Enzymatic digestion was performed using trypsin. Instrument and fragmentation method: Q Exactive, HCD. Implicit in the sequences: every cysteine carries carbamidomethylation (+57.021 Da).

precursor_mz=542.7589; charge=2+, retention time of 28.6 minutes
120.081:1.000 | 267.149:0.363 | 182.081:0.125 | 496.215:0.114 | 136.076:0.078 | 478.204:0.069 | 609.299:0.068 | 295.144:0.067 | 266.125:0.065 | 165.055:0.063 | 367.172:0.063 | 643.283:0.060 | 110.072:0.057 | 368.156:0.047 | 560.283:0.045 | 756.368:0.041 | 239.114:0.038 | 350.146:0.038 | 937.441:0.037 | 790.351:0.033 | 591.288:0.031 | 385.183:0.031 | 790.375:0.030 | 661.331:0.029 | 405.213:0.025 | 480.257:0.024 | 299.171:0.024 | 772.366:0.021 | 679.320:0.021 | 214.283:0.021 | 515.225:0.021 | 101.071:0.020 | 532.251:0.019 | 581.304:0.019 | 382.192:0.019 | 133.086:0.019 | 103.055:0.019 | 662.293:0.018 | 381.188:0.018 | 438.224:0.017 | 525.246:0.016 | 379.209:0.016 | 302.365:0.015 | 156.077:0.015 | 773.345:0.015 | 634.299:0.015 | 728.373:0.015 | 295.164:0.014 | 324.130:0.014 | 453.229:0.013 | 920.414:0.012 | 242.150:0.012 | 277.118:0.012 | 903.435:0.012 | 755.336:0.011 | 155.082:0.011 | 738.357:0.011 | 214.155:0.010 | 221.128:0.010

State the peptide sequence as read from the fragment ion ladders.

The precursor, m/z 542.7589 with charge state 2+, has neutral mass 1083.503 Da.

The y series goes from the C-terminus, and its starting value is water plus a proton (19.018):
y1 182.081: +163.063 = Y
y2 295.164: +113.083 = L/I
y4 560.283: +265.119 = a mass that would fit H + Q
y5 661.331: +101.048 = T
y6 790.375: +129.044 = E
y7 937.441: +147.066 = F
From the final y ion to the whole peptide (MH+): 147.07 = F

b series, read from the N-terminus, beginning at a proton (1.007):
b2 295.144: +294.137 = perhaps F + F
b? 662.293: +367.149 = residues left unassigned
b? 790.351: +128.058 = Q
b? 903.435: +113.084 = L/I
Final b -> MH+ less water: 163.06 = Y

Joining the ladders at b 662.293 and y 560.283: 137.06 = H

The matched sequence, FFETHQLY, has a theoretical mass of 1083.503 Da. Note that the steps do not separate L from I.

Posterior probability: 0.99
What each peak is: Q immonium at 101.071, H immonium at 110.072, F immonium at 120.081, Y immonium at 136.076, y(1) at 182.081, int. QL-28 at 214.155, int. TH at 239.114, int. QL at 242.150, int. HQ at 266.125, a(2) at 267.149, int. FE at 277.118, b(2) at 295.144, y(2) at 295.164, int. ETH-18 at 350.146, int. THQ at 367.172, int. ETH at 368.156, int. HQL at 379.209, y(3)-18 at 405.213, int. THQL at 480.257, int. ETHQ at 496.215, int. FETH at 515.225, y(4) at 560.283, a(5) at 634.299, y(5) at 661.331, b(5) at 662.293, y(6)-18 at 772.366, y(6)-17 at 773.345, b(6) at 790.351, y(6) at 790.375, b(7) at 903.435, y(7)-17 at 920.414, y(7) at 937.441